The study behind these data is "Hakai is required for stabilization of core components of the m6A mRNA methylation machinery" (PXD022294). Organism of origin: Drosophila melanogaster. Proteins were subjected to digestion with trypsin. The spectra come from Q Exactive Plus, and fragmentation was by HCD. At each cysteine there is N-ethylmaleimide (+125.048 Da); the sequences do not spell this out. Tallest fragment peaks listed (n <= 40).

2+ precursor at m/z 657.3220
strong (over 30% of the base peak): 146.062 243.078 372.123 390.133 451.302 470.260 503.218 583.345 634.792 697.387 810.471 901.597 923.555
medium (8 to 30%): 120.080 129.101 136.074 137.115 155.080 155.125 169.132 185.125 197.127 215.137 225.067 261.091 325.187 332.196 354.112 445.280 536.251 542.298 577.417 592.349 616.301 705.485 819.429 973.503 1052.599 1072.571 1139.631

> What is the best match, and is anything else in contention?
CQDHLFLFR(+10)
How sure: 0.99

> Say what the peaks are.
185.125 → y1
332.196 → y2
445.280 → y3
592.349 → y4
470.260 → y7-H2O 2+
120.080 → immonium F

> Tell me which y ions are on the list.
y1, y2, y3 and y4.